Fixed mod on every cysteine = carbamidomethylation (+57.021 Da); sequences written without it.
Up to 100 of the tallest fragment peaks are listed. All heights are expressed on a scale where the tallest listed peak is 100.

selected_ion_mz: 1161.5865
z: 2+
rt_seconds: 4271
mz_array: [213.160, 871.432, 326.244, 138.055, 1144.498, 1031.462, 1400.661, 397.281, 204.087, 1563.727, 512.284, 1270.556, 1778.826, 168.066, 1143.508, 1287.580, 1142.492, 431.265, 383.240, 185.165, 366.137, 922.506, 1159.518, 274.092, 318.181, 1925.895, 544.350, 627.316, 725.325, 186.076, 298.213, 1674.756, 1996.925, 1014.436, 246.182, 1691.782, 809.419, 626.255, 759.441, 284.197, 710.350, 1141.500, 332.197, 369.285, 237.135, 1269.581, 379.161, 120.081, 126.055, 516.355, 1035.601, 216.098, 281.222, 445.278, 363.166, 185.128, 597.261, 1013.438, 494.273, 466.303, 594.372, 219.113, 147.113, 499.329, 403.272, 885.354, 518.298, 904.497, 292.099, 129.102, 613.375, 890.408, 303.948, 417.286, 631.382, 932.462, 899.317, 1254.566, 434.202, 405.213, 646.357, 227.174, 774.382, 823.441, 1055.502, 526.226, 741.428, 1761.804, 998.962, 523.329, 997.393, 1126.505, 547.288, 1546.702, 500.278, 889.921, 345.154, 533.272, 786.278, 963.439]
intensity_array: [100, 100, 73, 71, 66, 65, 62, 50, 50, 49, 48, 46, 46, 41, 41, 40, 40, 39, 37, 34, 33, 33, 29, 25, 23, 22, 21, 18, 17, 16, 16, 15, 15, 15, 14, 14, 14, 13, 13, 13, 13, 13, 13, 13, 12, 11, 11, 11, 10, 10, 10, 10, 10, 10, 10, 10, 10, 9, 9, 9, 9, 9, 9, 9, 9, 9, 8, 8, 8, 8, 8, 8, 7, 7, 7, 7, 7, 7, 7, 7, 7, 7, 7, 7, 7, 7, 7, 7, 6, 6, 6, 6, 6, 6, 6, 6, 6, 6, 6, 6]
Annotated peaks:
- 213.16: b2
- 871.43: y7
- 326.24: b3
- 1031.46: y8
- 1400.66: y11
- 397.28: b4
- 1563.73: y12
- 512.28: y4
- 1270.56: y10-NH3
- 1778.83: y14
- 1287.58: y10
- 1142.49: y9-NH3
- 383.24: y3
- 185.17: a2
- 922.51: b8
- 1159.52: y9
- 1925.90: y15
- 544.35: b5
- 627.32: y5
- 725.33: PFDEHV internal
- 298.21: LIA internal
- 1674.76: y13-NH3
- 1996.93: y16
- 1014.44: y8-NH3
- 246.18: y2
- 1691.78: y13
- 626.26: PFDEH internal
- 759.44: b7
- 1141.50: y9-H2O
- 332.20: IAF internal
- 369.29: a4
- 237.14: HV internal
- 1269.58: y10-H2O
- 379.16: SQY internal
- 120.08: immonium F
- 516.36: a5
- 1035.60: b9
- 216.10: SQ internal
- 363.17: FSQ internal
- 185.13: IA internal
- 494.27: y4-H2O
- 219.11: AF internal
- 147.11: y1
- 904.50: b8-H2O
- 129.10: y1-H2O
- 613.38: b6-H2O
- 631.38: b6
- 434.20: AFSQ internal
- 405.21: QYL internal
- 227.17: LI internal
- 774.38: y6
- 1055.50: y17 2+
- 741.43: b7-H2O
- 1761.80: y14-NH3
- 998.96: y16 2+
- 1546.70: y12-NH3
- 889.92: y14 2+
- 345.15: FSQ-H2O internal
- 533.27: QYLQ internal
- 963.44: y15 2+
Assignment: VLIAFSQYLQQCPFDEHVK
Conf.: almost certain, 99%
Modifications: only the fixed ones | Precursor error: +3.0 ppm | Intensity explained: 67% | Bond coverage: 17 of 18 | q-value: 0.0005 | From protein: Albumin (ALB, P02769) | Protein's organism: Bos taurus | Neutral mass: 2321.158 Da | Cleavage: one end was not made by the enzyme

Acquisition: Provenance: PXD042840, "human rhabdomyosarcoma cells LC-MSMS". The sample was obtained from Homo sapiens. The proteins were cleaved with trypsin. Note that the data were acquired on Q Exactive HF with HCD fragmentation.